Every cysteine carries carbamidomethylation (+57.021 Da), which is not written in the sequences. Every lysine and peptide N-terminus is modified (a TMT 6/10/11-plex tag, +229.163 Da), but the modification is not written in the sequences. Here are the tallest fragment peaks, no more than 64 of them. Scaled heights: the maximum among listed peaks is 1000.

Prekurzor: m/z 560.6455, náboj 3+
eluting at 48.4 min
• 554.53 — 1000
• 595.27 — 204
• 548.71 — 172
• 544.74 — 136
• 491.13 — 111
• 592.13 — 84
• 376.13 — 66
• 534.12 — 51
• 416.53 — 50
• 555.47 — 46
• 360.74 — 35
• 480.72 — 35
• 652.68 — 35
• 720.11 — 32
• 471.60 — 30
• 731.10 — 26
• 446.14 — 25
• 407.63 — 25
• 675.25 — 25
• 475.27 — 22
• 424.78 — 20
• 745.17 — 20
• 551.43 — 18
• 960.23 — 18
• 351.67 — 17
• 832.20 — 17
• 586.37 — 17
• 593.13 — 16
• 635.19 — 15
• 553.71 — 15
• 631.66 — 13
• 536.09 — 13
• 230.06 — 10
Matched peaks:
376.13	y1 +K
491.13	y2 +D
592.13	y3 +T
720.11	y4 +Q
360.74	y4 2+
424.78	y5 2+ +Q
475.27	y6 2+ +T
675.25	y10 2+
731.10	b5
832.20	b6 +T
416.53	b6 2+
480.72	b7 2+ +Q
544.74	b8 2+ +Q
595.27	b9 2+ +T
652.68	b10 2+ +D
407.63	b6-H2O 2+
471.60	b7-H2O 2+
593.13	y3 M+1
Putative peptide: TIESATQQTDK 0.99
Elemental formula: C65[13C]8H124N16[15N]2O26; Calculated monoisotopic mass: 1678.9143 Da; Matched intensity: 40%; Backbone bonds with an ion: 7 of 10; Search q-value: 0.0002; From protein: Signal recognition particle subunit SRP72 (Srp72, F8VQC1); Protein's organism: Mus musculus; Stretches of unproven order: I2-A5

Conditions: Organism(s): Mus musculus. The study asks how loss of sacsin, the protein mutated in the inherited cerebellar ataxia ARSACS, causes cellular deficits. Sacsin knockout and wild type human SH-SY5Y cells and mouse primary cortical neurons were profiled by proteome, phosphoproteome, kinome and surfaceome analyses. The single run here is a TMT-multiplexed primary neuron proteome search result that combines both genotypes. The digesting enzyme was trypsin. How were the ions fragmented? By CID. Fragments were measured at unit resolution, so match them within 0.5 m/z.